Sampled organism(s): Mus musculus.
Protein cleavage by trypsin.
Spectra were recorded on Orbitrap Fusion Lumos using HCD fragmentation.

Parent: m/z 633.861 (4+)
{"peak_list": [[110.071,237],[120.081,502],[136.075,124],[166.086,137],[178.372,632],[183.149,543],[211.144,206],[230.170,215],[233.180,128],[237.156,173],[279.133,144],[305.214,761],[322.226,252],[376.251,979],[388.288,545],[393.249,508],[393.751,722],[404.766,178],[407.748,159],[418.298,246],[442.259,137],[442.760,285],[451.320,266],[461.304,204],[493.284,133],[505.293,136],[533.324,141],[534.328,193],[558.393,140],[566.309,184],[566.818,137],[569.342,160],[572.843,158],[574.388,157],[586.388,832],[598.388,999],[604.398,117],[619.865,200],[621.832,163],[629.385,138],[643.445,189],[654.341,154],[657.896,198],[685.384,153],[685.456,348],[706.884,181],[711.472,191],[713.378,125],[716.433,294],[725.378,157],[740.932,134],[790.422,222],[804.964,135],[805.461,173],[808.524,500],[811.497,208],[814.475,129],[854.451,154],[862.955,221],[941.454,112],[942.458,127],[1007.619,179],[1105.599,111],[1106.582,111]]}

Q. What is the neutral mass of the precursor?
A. 2531.415 Da = 4 × (m/z − 1.00728).

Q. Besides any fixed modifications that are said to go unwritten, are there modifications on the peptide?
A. Yes, it has a TMTpro tag on the N-terminus, phosphorylation on S6 and a TMTpro tag on K17.

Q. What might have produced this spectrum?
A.
1) [+304.2071]-APLVGS[+79.9663]PVHLGPSQPLK[+304.2071]F [confident, 99%]

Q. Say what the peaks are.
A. 110.071 imm H; 120.081 imm F; 166.086 y1; 183.149 int(PL-28); 211.144 int(PL); 305.214 intact tag; 376.251 b1; 404.766 y4^2; 558.393 a3; 572.843 b9-98^2; 586.388 b3; 598.388 y2; 621.832 b9^2; 629.385 b10-98^2; 643.445 int(PLK[+304.2071]); 657.896 b11-98^2; 685.456 b4; 706.884 b11^2; 711.472 y3; 808.524 y4; 811.497 b6-98; 862.955 b14^2; 1007.619 b8-98; 1105.599 b8

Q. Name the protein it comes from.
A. Nestin (Nes, Q6P5H2), residues 1832 to 1849.